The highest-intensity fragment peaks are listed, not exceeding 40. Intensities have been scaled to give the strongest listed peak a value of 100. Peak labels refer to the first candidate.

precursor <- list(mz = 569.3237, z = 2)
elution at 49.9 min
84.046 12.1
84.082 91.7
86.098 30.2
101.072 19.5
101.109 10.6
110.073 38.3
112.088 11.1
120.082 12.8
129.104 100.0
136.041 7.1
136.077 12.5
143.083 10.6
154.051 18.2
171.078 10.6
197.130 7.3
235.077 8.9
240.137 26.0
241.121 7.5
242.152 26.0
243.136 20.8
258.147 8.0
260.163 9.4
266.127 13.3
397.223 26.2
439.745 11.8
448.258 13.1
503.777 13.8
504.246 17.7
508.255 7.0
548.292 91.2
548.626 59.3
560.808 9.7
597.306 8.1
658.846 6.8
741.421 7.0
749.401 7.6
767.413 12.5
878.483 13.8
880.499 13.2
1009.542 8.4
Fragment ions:
260.163 → y2 +QL
397.223 → y3 +H
597.306 → y5 +AE
767.413 → y7 +GL
880.499 → y8 +L
1009.542 → y9 +E
258.147 → b2 +KE
741.421 → b7
878.483 → b8 +H
439.745 → b8++
503.777 → b9++ +Q
242.152 → y2-H2O
243.136 → y2-NH3
508.255 → y4-H2O
749.401 → y7-H2O
240.137 → b2-H2O
241.121 → b2-NH3
101.109 → a1
560.808 → p-NH3++
84.046 → imm E-H2O
84.082 → imm K-NH3
86.098 → imm L/I
101.072 → imm Q
110.073 → imm H
Best candidate: KELGLAEHQL
Match probability: 99%
Chemical formula: C50H84N14O16 | Theoretical neutral mass: 1136.6190 Da | Precursor mass error: +12.2 ppm | Explained intensity: 52% | Source protein: Integrator complex subunit 11 (INTS11, Q5TA45) | Protein's organism: Homo sapiens | Precursor neutral mass: 1136.633 Da | Order taken from the database: G4-L5, A6-E7

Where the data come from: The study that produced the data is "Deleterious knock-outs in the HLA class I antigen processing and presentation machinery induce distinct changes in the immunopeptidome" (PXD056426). The sample was prepared from Homo sapiens. Recorded for this sample: strain: HAP1; material: cultured cells; extract: HLA class I immunopeptides (W6/32 immunoprecipitation). The samples were not digested with a protease. The instrument in this experiment was Q Exactive HF; ions were fragmented by HCD.